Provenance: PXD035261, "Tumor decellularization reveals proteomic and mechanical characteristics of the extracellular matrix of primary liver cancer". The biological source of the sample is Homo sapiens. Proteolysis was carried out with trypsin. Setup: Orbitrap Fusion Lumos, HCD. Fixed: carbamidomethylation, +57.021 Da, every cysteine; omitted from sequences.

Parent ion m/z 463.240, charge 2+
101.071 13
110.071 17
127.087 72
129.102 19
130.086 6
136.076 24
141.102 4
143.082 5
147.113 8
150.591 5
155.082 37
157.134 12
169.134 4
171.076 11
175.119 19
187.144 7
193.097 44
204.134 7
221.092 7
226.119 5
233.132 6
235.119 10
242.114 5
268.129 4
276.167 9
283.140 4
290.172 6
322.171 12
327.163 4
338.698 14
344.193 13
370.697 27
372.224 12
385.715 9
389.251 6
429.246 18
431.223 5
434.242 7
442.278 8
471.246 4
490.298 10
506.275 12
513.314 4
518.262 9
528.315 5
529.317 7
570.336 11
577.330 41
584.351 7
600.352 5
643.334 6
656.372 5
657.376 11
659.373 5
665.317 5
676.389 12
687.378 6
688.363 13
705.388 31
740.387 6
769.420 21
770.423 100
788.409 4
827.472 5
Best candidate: GYQSTLTR
Est. probability: 0.99
Intensity explained: 29%
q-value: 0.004
Protein match: Fibrillin-1 (FBN1, P35555)
Position in protein: 518-525
Protein's organism: Homo sapiens
Neutral mass: 924.465 Da
Interpreted peaks:
101.071 13 imm. Q
110.071 17 none
127.087 72 none
129.102 19 none
130.086 6 none
136.076 24 imm. Y
141.102 4 none
143.082 5 none
147.113 8 none
150.591 5 none
155.082 37 none
157.134 12 none
169.134 4 none
171.076 11 none
175.119 19 y(1)
187.144 7 none
193.097 44 a(2)
204.134 7 none
221.092 7 b(2)
226.119 5 none
233.132 6 none
235.119 10 none
242.114 5 none
268.129 4 none
276.167 9 y(2)
283.140 4 none
290.172 6 none
322.171 12 none
327.163 4 none
338.698 14 none
344.193 13 y(6)-H2O++
370.697 27 none
372.224 12 y(3)-NH3
385.715 9 none
389.251 6 y(3)
429.246 18 none
431.223 5 none
434.242 7 none
442.278 8 none
471.246 4 none
490.298 10 y(4)
506.275 12 none
513.314 4 none
518.262 9 none
528.315 5 none
529.317 7 none
570.336 11 none
577.330 41 y(5)
584.351 7 none
600.352 5 none
643.334 6 none
656.372 5 none
657.376 11 none
659.373 5 none
665.317 5 none
676.389 12 none
687.378 6 y(6)-H2O
688.363 13 y(6)-NH3
705.388 31 y(6)
740.387 6 none
769.420 21 none
770.423 100 none
788.409 4 none
827.472 5 none